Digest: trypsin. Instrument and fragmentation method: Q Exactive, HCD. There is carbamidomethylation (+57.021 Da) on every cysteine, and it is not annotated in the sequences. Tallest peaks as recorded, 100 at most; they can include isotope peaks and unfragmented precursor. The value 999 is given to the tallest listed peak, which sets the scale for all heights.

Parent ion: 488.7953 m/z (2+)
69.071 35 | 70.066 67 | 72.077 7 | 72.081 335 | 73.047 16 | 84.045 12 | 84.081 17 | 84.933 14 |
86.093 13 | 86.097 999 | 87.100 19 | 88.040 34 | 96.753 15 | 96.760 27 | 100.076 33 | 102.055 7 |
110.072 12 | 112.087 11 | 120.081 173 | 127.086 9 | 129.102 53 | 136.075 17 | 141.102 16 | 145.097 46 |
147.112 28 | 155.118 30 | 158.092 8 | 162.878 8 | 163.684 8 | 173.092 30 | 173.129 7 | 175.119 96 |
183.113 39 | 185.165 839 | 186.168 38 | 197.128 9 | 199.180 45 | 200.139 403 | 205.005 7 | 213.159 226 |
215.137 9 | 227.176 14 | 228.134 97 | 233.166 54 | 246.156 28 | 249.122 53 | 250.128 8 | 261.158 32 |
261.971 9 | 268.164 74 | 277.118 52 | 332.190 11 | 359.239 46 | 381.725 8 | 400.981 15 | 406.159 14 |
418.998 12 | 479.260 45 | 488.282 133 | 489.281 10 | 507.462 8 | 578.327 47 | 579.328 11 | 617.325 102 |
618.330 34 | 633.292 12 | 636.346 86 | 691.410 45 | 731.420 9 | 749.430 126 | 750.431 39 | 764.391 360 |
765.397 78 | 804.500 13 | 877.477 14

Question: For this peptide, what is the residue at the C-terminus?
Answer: Lysine, written K.

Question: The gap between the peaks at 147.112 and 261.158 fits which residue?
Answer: The difference is 114.046, which corresponds to asparagine (N), residue mass 114.043.

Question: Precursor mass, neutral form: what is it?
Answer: The calculation (m/z − 1.00728) × 2 returns 975.576 Da.

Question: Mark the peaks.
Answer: y1 = 147.112, y2 = 261.158, y3 = 332.190, y4 = 479.260, y5 = 578.327, y6 = 691.410, y7 = 804.500, b2 = 173.092, y1-H2O = 129.102, b3-H2O = 268.164, a2 = 145.097, immonium V = 72.081, immonium K-NH3 = 84.081, immonium L/I = 86.097, immonium F = 120.081, immonium L/I M+1 = 87.100, y5 M+1 = 579.328

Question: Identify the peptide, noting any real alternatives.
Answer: ATLLVFANK (very strong, 99%)
Looks chimeric with: VIFEELAR/2 at m/z 488.78, with y1 = 175.119, b2 = 213.159, y2 = 246.156, y3 = 359.239, y4 = 488.282, y5 = 617.325, y6 = 764.391, y7 = 877.477